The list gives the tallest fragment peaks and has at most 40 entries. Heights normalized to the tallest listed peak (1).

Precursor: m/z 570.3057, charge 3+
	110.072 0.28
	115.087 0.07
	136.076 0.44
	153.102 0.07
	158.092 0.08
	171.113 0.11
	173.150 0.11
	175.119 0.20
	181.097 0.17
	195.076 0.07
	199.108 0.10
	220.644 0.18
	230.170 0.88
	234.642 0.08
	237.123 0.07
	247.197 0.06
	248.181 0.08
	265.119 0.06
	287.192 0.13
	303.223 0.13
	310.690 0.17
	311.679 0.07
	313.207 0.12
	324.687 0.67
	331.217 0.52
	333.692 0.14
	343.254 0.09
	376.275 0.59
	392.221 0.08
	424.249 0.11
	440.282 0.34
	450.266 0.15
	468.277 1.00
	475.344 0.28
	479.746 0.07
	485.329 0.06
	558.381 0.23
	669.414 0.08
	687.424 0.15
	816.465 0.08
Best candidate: [+229.1629]-THPTYEEM[+15.9949]VK[+229.1629] (0.99)
Calculated monoisotopic mass: 1707.8908 Da | Error: +2.6 ppm | Intensity explained: 78% | Cleavages seen: 6 of 9 | Neutral mass: 1707.895 Da
Ions assigned: 110.07 is imm H, 136.08 is imm Y, 171.11 is int PT-CO, 181.10 is int PT-H2O, 199.11 is int PT, 230.17 is intact tag, 234.64 is b2²⁺, 237.12 is int TY-CO, 265.12 is int TY, 303.22 is a1, 324.69 is b4-H2O²⁺, 331.22 is b1, 333.69 is b4²⁺, 376.28 is y1, 440.28 is a2, 450.27 is b2-H2O, 468.28 is b2, 475.34 is y2, 479.75 is b6²⁺, 558.38 is y3-CH4SO, 687.42 is y4-CH4SO, 816.47 is y5-CH4SO

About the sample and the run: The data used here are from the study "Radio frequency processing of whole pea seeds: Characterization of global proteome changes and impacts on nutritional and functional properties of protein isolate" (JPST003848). The biological material was derived from Lathyrus oleraceus subsp. oleraceus. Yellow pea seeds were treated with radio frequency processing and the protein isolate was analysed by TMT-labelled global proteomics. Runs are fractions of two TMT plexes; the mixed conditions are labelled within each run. Conditions of this sample: material: seed protein isolate. Protein cleavage by trypsin. Tandem mass spectra were obtained on Q Exactive by means of HCD fragmentation.